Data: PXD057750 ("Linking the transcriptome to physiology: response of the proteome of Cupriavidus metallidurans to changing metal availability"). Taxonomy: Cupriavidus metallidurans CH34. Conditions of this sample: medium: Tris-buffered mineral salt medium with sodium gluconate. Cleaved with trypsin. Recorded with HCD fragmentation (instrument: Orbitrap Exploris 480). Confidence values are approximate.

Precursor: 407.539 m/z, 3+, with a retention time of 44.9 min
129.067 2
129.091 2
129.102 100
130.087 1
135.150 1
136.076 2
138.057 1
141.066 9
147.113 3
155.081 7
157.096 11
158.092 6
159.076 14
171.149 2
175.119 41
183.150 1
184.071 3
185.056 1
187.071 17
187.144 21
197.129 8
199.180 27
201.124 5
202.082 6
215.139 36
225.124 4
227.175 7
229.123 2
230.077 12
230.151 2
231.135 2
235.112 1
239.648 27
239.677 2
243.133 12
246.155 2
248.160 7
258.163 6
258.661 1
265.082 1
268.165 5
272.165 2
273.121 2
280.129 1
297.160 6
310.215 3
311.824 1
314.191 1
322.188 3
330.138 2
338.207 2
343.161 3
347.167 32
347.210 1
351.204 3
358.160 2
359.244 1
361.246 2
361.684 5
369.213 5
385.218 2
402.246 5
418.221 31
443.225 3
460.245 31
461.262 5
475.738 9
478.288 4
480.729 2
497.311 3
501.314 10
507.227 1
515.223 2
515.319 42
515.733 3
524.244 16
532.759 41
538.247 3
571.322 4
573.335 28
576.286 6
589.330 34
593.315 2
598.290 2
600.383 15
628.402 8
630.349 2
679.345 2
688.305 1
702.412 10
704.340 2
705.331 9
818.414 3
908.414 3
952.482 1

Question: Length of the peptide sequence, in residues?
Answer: Its length is 10 residues.

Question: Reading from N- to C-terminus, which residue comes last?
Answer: R, arginine.

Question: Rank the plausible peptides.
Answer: GVNDLEDFRR (very strong)

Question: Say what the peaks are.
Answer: 175.119 y1, 478.288 y3, 239.648 y3++, 593.315 y4, 297.160 y4++, 361.684 y5++, 418.221 y6++, 475.738 y7++, 532.759 y8++, 157.096 b2, 158.092 y1-NH3, 314.191 y2-NH3, 461.262 y3-NH3, 231.135 y3-NH3++, 576.286 y4-NH3, 704.340 y5-H2O, 705.331 y5-NH3, 818.414 y6-NH3, 524.244 y8-NH3++, 129.102 a2, 343.161 int NDL, 358.160 int DLE

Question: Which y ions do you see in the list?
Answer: y1, y3, y4, y5, y6, y7 and y8.

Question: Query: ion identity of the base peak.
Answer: The signal at m/z 129.102 is annotated a2: the first 2 residues (GV), charge 1+, minus CO.

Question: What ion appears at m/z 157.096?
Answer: m/z 157.096 is labelled b2, which refers to the first 2 residues (GV), charge 1+.

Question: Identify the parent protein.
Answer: phosphoenolpyruvate mutase (pepM, Q1LMD9), residues 533 to 542.